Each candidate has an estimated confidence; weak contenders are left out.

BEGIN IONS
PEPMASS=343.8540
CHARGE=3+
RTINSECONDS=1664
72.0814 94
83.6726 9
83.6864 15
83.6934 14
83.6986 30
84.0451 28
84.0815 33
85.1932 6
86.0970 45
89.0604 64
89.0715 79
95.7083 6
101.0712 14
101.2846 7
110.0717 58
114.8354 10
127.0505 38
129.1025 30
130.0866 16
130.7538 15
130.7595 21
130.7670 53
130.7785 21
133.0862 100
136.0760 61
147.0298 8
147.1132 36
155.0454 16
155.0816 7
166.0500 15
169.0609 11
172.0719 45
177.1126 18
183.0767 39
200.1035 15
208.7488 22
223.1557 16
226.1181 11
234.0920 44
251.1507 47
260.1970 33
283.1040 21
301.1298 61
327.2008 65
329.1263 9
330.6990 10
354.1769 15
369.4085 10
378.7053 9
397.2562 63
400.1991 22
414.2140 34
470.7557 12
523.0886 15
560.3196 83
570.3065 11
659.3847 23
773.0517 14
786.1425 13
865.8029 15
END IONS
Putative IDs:
1. AQGNVYHLK - very strong, 99%
Mods: none
Molecular formula: C46H72N14O13
Error: -0.2 ppm
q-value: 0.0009
Protein match: LIM domain transcription factor LMO4 (LMO4, P61968)
Observed mass: 1028.540 Da
Assignments: [(147.1132, "y1"), (260.1970, "y2"), (397.2562, "y3"), (560.3196, "y4"), (659.3847, "y5"), (200.1035, "b2"), (129.1025, "y1-H2O"), (130.0866, "y1-NH3"), (378.7053, "y6-NH3++"), (183.0767, "b2-NH3"), (400.1991, "internal VYH"), (414.2140, "internal YHL"), (72.0814, "Imm-V"), (84.0451, "Imm-Q-NH3"), (84.0815, "Imm-K-NH3"), (86.0970, "Imm-L/I"), (101.0712, "Imm-Q"), (110.0717, "Imm-H"), (136.0760, "Imm-Y")]

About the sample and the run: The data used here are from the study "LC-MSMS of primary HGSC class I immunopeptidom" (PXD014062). The sample was obtained from Homo sapiens. Sample conditions: material: ovarian tumor tissue; clinical group: high-grade serous ovarian carcinoma; extract: MHC class I immunoprecipitated peptides (W6/32). The peptides were not produced by a protease digestion step. MS instrument: Q Exactive HF.